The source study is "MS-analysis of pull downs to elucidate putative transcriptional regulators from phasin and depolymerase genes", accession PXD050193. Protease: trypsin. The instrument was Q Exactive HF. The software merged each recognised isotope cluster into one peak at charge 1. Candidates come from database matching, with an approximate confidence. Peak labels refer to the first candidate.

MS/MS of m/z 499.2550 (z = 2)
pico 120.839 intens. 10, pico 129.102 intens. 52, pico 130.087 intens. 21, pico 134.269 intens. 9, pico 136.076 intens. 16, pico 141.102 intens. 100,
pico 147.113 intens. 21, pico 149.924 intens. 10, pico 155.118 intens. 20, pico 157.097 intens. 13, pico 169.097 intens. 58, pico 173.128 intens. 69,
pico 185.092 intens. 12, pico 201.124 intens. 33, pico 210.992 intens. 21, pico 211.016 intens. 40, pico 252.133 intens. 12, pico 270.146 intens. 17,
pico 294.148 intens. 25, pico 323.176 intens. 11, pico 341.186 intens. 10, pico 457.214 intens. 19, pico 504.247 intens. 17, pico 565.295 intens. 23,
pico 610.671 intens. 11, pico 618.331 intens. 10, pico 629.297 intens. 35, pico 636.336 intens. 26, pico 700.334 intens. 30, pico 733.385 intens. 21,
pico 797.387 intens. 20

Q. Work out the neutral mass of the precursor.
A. 996.495 Da; that is (m/z − 1.00728) times 2.

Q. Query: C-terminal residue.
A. K, that is, lysine.

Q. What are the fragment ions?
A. y_1 +K 147.113; y_2 +M(ox) 294.148; y_3 +Y 457.214; y_5 +TA 629.297; y_6 +A 700.334; y_7 +P 797.387; b_2 +LS 201.124; y_1-H2O 129.102; y_1-NH3 130.087; y_5-CH4SO 565.295; y_6-CH4SO 636.336; y_7-CH4SO 733.385; a_2 173.128; PAT-H2O internal 252.133; PAT internal 270.146; PATAY internal 504.247; immonium Y 136.076

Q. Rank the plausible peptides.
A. LSPATAYM(ox)K, probability 0.99

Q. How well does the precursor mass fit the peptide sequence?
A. Using the theoretical m/z of 499.2548, one obtains an error of +0.4 ppm.

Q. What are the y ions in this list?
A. y1, y2, y3, y5, y6 and y7.